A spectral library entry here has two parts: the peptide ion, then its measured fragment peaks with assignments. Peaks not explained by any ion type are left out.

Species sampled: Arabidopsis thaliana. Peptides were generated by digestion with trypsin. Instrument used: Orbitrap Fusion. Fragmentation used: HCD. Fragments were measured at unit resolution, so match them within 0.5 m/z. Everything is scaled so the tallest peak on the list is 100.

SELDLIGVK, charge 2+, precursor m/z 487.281
217.0 / 55 = b2
229.1 / 13 = y2-NH3
246.2 / 6 = y2
286.2 / 6 = y3-NH3
302.1 / 9 = a3
303.2 / 34 = y3
399.3 / 12 = y4-NH3
416.3 / 16 = y4
529.4 / 22 = y5
530.4 / 8 = y5 iso1
558.4 / 4 = b5
644.4 / 53 = y6
645.4 / 21 = y6 iso1
757.5 / 100 = y7
758.5 / 43 = y7 iso1
868.5 / 7 = y8-H2O
886.5 / 5 = y8
P(correct): 99%

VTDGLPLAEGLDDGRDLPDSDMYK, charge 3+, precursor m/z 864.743
201.1 / 7 = b2
298.1 / 3 = b3-H2O
310.2 / 8 = y2
373.2 / 12 = b4
441.2 / 7 = y3
458.2 / 13 = a5
468.2 / 5 = b5-H2O
486.2 / 6 = b5
643.3 / 9 = y5
644.3 / 3 = y5 iso1
696.4 / 3 = b7
849.0 / 6 = y15²⁺
855.4 / 7 = y7
856.4 / 4 = y7 iso1
913.3 / 3 = y16²⁺
949.2 / 20 = y17²⁺
1005.5 / 6 = y18²⁺
1054.2 / 100 = y19²⁺
1196.9 / 10 = y22²⁺
1247.1 / 4 = y23²⁺
P(correct): 99%

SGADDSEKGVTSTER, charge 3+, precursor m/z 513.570
216.1 / 10 = b3
331.2 / 9 = b4
439.4 / 27 = y8²⁺
492.3 / 20 = y4
593.3 / 85 = y5
594.4 / 26 = y5 iso1
604.9 / 53 = y11²⁺
618.7 / 35 = b13²⁺
662.8 / 54 = y12²⁺
692.3 / 21 = y6
698.3 / 67 = y13²⁺
726.3 / 60 = y14²⁺
732.3 / 16 = y7-NH3
749.4 / 100 = y7
750.4 / 61 = y7 iso1
877.4 / 27 = y8
1006.5 / 10 = y9
P(correct): 99%